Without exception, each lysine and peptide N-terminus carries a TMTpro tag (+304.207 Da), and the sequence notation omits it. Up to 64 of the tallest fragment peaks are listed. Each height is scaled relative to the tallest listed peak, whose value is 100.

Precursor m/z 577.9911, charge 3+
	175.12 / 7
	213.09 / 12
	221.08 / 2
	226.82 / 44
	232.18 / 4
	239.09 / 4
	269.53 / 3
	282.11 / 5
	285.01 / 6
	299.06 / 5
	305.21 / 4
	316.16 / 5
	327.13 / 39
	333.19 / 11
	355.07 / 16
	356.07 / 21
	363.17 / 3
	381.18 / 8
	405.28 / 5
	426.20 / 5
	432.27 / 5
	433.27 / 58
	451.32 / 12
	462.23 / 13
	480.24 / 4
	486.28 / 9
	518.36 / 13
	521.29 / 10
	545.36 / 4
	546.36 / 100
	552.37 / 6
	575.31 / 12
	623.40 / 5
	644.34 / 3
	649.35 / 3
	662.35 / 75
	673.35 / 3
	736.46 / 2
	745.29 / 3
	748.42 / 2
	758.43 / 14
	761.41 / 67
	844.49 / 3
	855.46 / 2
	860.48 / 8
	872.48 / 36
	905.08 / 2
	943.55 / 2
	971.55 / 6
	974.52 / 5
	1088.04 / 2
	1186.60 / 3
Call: QIPN[Deamidated]NVVSLESAR
Confidence: good, 95%
Next best: n/a
PTMs: deamidation on N4 | Elemental formula: C68[13C]7H127N19[15N]2O25 | Theoretical neutral mass: 1730.9488 Da | Precursor mass error: +1.6 ppm | Source protein: Uncharacterized protein (Bd1970, Q6MLN7) | Order taken from the database: P3-N4, S11-A12
Marked peaks: 175.12 (y_1+), 213.09 (int PN[Deamidated]), 305.21 (whole tag), 316.16 (y_3-NH3+), 327.13 (int PN[Deamidated]N), 333.19 (y_3+), 405.28 (a_1+), 426.20 (int PN[Deamidated]NV), 433.27 (b_1+), 462.23 (y_4+), 518.36 (a_2+), 546.36 (b_2+), 575.31 (y_5+), 644.34 (y_6-H2O+), 662.35 (y_6+), 758.43 (b_4+), 761.41 (y_7+), 844.49 (a_5+), 860.48 (y_8+), 872.48 (b_5+), 943.55 (a_6+), 971.55 (b_6+), 974.52 (y_9+), 1186.60 (y_11+)

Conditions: Proteolysis: trypsin. The experiment used Orbitrap Fusion Lumos as its mass spectrometer.